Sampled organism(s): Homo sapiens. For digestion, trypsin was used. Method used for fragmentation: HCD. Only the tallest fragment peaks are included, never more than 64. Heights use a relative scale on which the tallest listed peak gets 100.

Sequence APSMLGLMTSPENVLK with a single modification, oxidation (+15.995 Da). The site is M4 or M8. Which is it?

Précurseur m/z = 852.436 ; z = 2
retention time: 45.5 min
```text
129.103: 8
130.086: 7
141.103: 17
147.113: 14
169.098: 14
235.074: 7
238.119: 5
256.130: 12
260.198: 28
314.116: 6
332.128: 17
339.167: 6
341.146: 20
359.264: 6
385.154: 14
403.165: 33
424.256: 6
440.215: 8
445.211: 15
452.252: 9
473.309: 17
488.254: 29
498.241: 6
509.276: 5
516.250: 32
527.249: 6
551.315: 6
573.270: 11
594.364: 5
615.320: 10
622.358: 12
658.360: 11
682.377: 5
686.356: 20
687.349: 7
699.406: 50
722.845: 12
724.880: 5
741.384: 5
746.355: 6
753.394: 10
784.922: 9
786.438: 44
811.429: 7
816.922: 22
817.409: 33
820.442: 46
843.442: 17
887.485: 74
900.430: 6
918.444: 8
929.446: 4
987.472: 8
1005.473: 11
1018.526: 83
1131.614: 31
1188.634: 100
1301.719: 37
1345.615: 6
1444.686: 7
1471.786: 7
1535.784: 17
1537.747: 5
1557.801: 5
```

The modification is on M4: APSM[Oxidation]LGLMTSPENVLK. Agreement with y9 at 1018.526, y11 at 1188.634 and y12 at 1301.719 is found for M4 but not for M8.

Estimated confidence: very strong, 99%
Annotated peaks:
ion	m/z
y1-H2O	129.103
y1-NH3	130.086
a2	141.103
y1	147.113
b2	169.098
int(SM[Oxidation])	235.074
b3-H2O	238.119
b3	256.130
y2	260.198
int(PSM[Oxidation]-H2O)	314.116
int(PSM[Oxidation])	332.128
b4-CH4SO	339.167
int(PEN)	341.146
y3	359.264
b4-H2O	385.154
b4	403.165
int(PENV)	440.215
int(PSM[Oxidation]L)	445.211
b5-CH4SO	452.252
y4	473.309
a5	488.254
b5-H2O	498.241
b6-CH4SO	509.276
b5	516.250
b6	573.270
int(PSM[Oxidation]LGL)	615.320
b7-CH4SO	622.358
a7	658.360
y6-NH3	682.377
b7	686.356
y6	699.406
y13++	724.880
b8-CH4SO	753.394
y15-CH4SO++	784.922
y7	786.438
y15++	816.922
precursor-CH4SO++	820.442
precursor-H2O++	843.442
y8	887.485
b9-H2O	900.430
b9	918.444
b10-H2O	987.472
b10	1005.473
y9	1018.526
y10	1131.614
y11	1188.634
y12	1301.719
b13	1345.615
b14	1444.686
y14-CH4SO	1471.786
y14	1535.784